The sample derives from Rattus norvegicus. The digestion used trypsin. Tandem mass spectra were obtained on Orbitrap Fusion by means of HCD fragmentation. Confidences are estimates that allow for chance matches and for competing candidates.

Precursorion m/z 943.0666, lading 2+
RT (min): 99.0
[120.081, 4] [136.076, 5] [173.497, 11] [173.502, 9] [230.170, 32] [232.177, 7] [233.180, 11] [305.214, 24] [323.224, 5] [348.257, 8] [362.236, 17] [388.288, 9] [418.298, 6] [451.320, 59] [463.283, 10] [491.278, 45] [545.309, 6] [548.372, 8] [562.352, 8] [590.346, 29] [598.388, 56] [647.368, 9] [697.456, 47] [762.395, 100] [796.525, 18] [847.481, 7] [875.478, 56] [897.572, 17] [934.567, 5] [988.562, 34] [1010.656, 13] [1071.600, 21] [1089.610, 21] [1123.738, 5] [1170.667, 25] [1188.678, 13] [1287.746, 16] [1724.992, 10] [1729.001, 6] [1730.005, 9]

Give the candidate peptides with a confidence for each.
{"[TMTpro]-GEVGDILTVVFK[TMTpro]": 0.99}

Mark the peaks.
451.320,y(1) +K[TMTpro]
598.388,y(2) +F
697.456,y(3) +V
796.525,y(4) +V
897.572,y(5) +T
1010.656,y(6) +L
1123.738,y(7) +I
362.236,b(1) +[TMTpro]-G
491.278,b(2) +E
590.346,b(3) +V
647.368,b(4) +G
762.395,b(5) +D
875.478,b(6) +I
988.562,b(7) +L
1089.610,b(8) +T
1188.678,b(9) +V
1287.746,b(10) +V
1071.600,b(8)-H2O
1170.667,b(9)-H2O
463.283,a(2)
562.352,a(3)
847.481,a(6)
120.081,Imm-F
305.214,tag ion

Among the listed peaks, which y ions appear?
y1, y2, y3, y4, y5, y6 and y7.

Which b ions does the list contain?
b1, b2, b3, b4, b5, b6, b7, b8, b9 and b10.

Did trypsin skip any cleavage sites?
Missed sites: 0.

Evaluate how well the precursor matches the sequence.
The m/z calculates to 943.0681, so the error is -1.6 ppm.